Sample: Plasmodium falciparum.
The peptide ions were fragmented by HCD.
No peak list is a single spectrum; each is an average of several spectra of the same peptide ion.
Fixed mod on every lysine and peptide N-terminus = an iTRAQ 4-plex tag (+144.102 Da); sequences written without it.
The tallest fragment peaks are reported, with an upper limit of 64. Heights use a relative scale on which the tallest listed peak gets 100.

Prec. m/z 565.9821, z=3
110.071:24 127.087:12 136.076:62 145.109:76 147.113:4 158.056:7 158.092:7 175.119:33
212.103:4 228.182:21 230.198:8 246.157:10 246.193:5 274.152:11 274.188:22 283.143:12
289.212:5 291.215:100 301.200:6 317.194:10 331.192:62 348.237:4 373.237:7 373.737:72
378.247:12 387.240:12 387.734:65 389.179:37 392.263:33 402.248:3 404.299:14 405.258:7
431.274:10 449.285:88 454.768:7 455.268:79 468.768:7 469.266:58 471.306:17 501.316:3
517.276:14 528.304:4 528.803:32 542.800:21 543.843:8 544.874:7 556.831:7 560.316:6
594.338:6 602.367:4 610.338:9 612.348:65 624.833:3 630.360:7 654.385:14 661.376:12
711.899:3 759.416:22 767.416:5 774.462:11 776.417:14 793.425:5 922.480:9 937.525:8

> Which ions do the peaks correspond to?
[(291.215, "y1"), (392.263, "y2"), (449.285, "y3"), (612.348, "y4"), (759.416, "y5"), (922.480, "y6"), (654.385, "y8^2+"), (711.899, "y9^2+"), (274.152, "b1"), (389.179, "b2"), (661.376, "b3"), (331.192, "b3^2+"), (774.462, "b4"), (387.734, "b4^2+"), (937.525, "b5"), (469.266, "b5^2+"), (542.800, "b6^2+"), (274.188, "y1-NH3"), (431.274, "y3-H2O"), (594.338, "y4-H2O"), (246.157, "a1"), (501.316, "internal-DKL"), (136.076, "immonium Y"), (145.109, "intact tag")]

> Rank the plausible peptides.
EDKLYFYGTK
Confidence: 99%

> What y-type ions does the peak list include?
y1, y2, y3, y4, y5, y6, y8 and y9.

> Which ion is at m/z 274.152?
The m/z 274.152 peak is b1, meaning the first residue (E), charge 1+.

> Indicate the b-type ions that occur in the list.
b1, b2, b3, b4, b5 and b6.